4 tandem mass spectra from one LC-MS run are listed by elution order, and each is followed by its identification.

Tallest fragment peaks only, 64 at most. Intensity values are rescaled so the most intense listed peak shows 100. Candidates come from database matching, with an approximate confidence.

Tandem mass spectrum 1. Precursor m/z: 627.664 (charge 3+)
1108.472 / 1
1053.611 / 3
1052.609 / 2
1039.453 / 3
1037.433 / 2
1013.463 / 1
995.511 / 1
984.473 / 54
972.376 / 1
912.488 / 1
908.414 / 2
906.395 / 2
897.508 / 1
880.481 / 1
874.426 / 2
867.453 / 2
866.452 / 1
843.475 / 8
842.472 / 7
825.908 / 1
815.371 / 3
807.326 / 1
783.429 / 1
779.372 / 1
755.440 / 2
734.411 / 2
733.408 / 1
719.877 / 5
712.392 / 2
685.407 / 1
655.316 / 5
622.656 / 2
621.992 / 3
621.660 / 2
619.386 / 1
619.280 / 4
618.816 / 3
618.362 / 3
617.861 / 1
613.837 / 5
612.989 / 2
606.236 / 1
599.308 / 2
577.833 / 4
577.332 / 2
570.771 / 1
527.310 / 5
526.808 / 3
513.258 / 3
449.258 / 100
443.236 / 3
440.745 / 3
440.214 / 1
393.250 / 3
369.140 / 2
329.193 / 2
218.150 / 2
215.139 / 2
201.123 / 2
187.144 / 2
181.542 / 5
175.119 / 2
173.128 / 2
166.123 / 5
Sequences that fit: {"ATNRPDTLDPALMRPGR": 0.90}
PTMs: none
Molecular formula: C78H133N27O25S
Monoisotopic mass: 1879.9687 Da
Share of listed intensity explained: 65%
Backbone bonds with an ion: 5 of 16
Protein's organism: Homo sapiens
Residues whose order the peaks leave open: A1-R4, P5-D6, T7-D9, P10-R14, P15-G16
Assignments: y1 at 175.12; internal TL-CO at 187.14; internal TL at 215.14; y3 at 329.19; y8-NH3(2+) at 440.75; b4 at 443.24; y8(2+) at 449.26; y5-NH3 at 599.31; y11(2+) at 613.84; precursor-H2O(3+) at 621.66; precursor-NH3(3+) at 621.99; b6 at 655.32; y6-NH3 at 712.39; y13(2+) at 719.88; y7-NH3 at 783.43; y8-NH3 at 880.48; y8 at 897.51; b9 at 984.47; y9-NH3 at 995.51

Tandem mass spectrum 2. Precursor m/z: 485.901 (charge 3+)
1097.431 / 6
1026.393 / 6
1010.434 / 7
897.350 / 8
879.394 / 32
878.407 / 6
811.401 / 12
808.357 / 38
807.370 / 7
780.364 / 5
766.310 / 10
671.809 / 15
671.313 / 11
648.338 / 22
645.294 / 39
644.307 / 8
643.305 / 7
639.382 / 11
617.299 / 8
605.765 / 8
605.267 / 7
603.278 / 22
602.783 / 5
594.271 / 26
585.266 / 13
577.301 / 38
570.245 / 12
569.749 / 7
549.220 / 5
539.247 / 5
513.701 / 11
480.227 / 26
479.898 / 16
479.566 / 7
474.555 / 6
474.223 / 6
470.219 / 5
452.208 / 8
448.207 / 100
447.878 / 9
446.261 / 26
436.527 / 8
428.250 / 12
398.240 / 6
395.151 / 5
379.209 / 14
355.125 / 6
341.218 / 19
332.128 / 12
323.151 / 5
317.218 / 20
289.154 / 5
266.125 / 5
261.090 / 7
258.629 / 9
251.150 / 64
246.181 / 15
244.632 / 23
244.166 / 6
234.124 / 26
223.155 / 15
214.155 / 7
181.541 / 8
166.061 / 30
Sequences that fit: {"IHQIEYAMEAVK and an aluminium ion in place of three protons (+23.958 Da), position not fixed by the fragments": 0.90}
Protein's organism: Homo sapiens
Assignments: a2 at 223.16; y2 at 246.18; b2 at 251.15; internal ME at 261.09; internal HQ at 266.13; y5(2+) at 289.15; y3 at 317.22; b5(2+) at 323.15; internal AME at 332.13; b3 at 379.21; internal QIE[Cation:Al] at 395.15; y4-H2O at 428.25; y4 at 446.26; y11(3+) at 448.21; precursor-H2O(3+) at 479.90; precursor-NH3(3+) at 480.23; y9(2+) at 539.25; b9(2+) at 570.25; y5 at 577.30; y10-H2O(2+) at 594.27; y10(2+) at 603.28; b10(2+) at 605.77; a5 at 617.30; b5 at 645.29; y6 at 648.34; y11(2+) at 671.81; a6 at 780.36; b6 at 808.36; y7 at 811.40; b7 at 879.39; b8 at 1010.43

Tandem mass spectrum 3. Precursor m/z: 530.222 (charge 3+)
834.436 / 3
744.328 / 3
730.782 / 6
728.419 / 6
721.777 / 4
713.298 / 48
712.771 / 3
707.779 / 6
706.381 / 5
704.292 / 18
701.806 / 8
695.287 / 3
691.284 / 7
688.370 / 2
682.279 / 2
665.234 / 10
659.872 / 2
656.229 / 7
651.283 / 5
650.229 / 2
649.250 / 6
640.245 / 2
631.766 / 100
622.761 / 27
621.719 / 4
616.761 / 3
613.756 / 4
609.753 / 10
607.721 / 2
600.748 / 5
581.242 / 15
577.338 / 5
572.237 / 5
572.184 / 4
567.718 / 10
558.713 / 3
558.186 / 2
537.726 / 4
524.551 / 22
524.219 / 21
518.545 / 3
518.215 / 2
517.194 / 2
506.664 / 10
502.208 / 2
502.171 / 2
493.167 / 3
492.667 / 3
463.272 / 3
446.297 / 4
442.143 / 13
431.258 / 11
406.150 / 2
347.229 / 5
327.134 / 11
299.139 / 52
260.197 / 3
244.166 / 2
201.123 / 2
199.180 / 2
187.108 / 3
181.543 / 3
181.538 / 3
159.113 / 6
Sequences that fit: {"YYTSASGDEMVSLK + a calcium ion in place of two protons (+37.947 Da) (site open)": 0.90}
Protein's organism: Homo sapiens
Assignments: internal VS-CO at 159.11; internal VS at 187.11; internal SL at 201.12; y2 at 260.20; a2 at 299.14; b2 at 327.13; y3 at 347.23; y4 at 446.30; y9(2+) at 502.21; precursor-H2O(3+) at 524.22; precursor-NH3(3+) at 524.55; y10(2+) at 537.73; y11-H2O(2+) at 572.24; y5 at 577.34; y11(2+) at 581.24; y12-H2O(2+) at 622.76; y12(2+) at 631.77; y6-H2O at 688.37; y13-H2O(2+) at 704.29; y6 at 706.38; y13(2+) at 713.30

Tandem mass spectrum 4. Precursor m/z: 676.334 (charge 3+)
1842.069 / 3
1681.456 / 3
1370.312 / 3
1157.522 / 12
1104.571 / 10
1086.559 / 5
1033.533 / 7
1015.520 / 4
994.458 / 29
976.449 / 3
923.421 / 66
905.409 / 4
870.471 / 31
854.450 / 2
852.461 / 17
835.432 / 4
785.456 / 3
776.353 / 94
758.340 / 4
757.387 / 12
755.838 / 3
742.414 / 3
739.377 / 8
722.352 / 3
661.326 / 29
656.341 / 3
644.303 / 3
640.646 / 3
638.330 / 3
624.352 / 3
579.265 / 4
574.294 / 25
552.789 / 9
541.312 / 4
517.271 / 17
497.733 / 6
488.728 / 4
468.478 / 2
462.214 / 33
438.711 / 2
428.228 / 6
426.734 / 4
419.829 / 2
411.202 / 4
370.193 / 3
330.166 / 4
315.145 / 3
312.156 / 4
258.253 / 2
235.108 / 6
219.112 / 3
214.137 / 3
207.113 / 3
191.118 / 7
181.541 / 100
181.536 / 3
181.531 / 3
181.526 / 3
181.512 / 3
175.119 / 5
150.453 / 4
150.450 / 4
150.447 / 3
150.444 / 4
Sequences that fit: {"QWLIDTLYAFN[Deamidated]SGNVER": 0.99}
PTMs: deamidation on N11
Molecular formula: C92H135N23O29
Monoisotopic mass: 2025.9796 Da
Share of listed intensity explained: 72%
Backbone bonds with an ion: 13 of 16
Protein's organism: Homo sapiens
Residues whose order the peaks leave open: Q1-W2, N14-E16
Assignments: y1 at 175.12; internal AF-CO at 191.12; internal YA-CO at 207.11; internal AF at 219.11; internal YA at 235.11; internal IDT-H2O at 312.16; b2 at 315.15; internal IDT at 330.17; b3-NH3 at 411.20; b3 at 428.23; y8(2+) at 462.21; y9-H2O(2+) at 488.73; y9(2+) at 497.73; y4 at 517.27; b4 at 541.31; y5 at 574.29; y10(2+) at 579.27; b5-H2O at 638.33; y6-NH3 at 644.30; b5 at 656.34; y6 at 661.33; b6-H2O at 739.38; b6 at 757.39; y7-H2O at 758.34; y7 at 776.35; b7-H2O at 852.46; b7 at 870.47; y8-H2O at 905.41; y8 at 923.42; y9-H2O at 976.45; y9 at 994.46; b8-H2O at 1015.52; b8 at 1033.53; b9-H2O at 1086.56; b9 at 1104.57; y10 at 1157.52

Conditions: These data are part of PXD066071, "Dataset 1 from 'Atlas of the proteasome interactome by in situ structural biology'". Sample origin: Homo sapiens. Experimental condition: treatment: in situ SDA crosslinking with UV; fraction: SEC fraction 10. Proteolytic enzyme: trypsin. Measured on Orbitrap Eclipse.